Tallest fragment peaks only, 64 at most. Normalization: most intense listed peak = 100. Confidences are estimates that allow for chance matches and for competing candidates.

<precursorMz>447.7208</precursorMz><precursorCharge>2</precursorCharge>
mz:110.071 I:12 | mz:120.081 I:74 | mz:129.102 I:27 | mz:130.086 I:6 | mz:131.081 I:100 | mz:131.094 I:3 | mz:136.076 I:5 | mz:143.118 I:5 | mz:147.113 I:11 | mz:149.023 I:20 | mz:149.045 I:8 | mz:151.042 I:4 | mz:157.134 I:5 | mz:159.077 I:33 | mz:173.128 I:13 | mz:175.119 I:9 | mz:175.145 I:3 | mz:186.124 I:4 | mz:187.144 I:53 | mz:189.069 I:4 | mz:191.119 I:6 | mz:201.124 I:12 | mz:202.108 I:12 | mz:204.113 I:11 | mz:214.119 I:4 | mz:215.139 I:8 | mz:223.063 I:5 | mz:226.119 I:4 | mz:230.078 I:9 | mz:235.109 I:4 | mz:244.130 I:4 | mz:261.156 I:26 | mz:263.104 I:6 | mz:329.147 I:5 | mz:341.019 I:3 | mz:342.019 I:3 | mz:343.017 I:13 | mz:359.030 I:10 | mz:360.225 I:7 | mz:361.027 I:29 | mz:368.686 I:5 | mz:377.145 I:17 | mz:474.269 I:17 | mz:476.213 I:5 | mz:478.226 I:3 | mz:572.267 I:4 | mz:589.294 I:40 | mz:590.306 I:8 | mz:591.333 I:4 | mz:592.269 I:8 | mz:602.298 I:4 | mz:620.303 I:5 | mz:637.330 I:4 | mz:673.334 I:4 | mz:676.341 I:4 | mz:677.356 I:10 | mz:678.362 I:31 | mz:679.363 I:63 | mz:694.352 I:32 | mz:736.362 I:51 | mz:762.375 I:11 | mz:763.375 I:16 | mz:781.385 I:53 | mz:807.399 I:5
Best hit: SAFDNVNK
Est. probability: 99%
Modified residues: none | Formula: C38H59N11O14 | Backbone bonds with an ion: 7 of 7 | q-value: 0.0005 | Taxon: Danio rerio | Precursor neutral mass: 893.427 Da | Cleavage: one end was not made by the enzyme
Ion assignments: 120.08 imm(F), 129.10 y1-18, 130.09 y1-17, 131.08 a2, 147.11 y1, 159.08 b2, 244.13 y2-17, 261.16 y2, 329.15 int(DNV), 360.23 y3, 368.69 y6^2, 377.15 int(FDN), 474.27 y4, 476.21 int(FDNV), 572.27 y5-17, 589.29 y5, 736.36 y6, 807.40 y7

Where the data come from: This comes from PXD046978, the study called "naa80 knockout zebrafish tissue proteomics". The sample material stems from Danio rerio. Sample details: material: gut; genotype: wild type. Proteins were subjected to digestion with trypsin. Run on Orbitrap Exploris 480, fragmented with HCD.